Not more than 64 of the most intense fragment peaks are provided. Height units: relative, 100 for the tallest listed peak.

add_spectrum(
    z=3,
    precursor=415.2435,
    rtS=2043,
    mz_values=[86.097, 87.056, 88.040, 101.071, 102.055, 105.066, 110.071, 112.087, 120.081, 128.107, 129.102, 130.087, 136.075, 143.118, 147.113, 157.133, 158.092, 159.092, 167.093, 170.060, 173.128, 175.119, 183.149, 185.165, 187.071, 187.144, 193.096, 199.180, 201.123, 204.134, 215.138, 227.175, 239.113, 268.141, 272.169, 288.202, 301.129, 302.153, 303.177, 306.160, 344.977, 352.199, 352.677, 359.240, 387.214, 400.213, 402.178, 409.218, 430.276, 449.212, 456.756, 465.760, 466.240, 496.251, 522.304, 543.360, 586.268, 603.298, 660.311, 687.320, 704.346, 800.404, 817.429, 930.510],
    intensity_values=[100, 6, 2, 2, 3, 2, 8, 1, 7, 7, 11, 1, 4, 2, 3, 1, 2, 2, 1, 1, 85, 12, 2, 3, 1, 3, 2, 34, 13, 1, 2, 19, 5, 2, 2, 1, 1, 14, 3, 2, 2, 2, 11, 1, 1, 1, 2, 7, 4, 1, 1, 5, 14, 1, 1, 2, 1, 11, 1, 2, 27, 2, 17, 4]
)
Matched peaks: immonium L/I 86.097, immonium Q 101.071, immonium H 110.071, immonium R-17 112.087, immonium Y 136.075, y1-17 158.092, a2 173.128, y1 175.119, int(IT-28) 187.144, int(II-28) 199.180, b2 201.123, int(IT) 215.138, int(II) 227.175, int(TH) 239.113, int(HY) 301.129, y4^2+ 302.153, y2 303.177, int(ITH) 352.199, y5^2+ 352.677, y6-18^2+ 400.213, int(THY) 402.178, y6^2+ 409.218, y3-17 449.212, y7-18^2+ 456.756, y7^2+ 465.760, y3 466.240, y8^2+ 522.304, y4-17 586.268, y4 603.298, y5-17 687.320, y5 704.346, y6-17 800.404, y6 817.429, y7 930.510
Rank 1: SIILITHYQR 99%
Modified residues: none | Formula: C57H94N16O15 | Calculated monoisotopic mass: 1242.7085 Da | Mass error: +0.2 ppm | Cleavages seen: 8 of 9 | Precursor neutral mass: 1242.709 Da | Residues whose order the peaks leave open: S1-I2

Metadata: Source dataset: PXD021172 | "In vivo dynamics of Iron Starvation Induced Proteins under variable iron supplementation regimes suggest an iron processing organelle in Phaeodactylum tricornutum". The biological material was derived from Phaeodactylum tricornutum. The sample: material: cells. Enzyme used for proteolysis: trypsin. Instrument: Q Exactive Plus.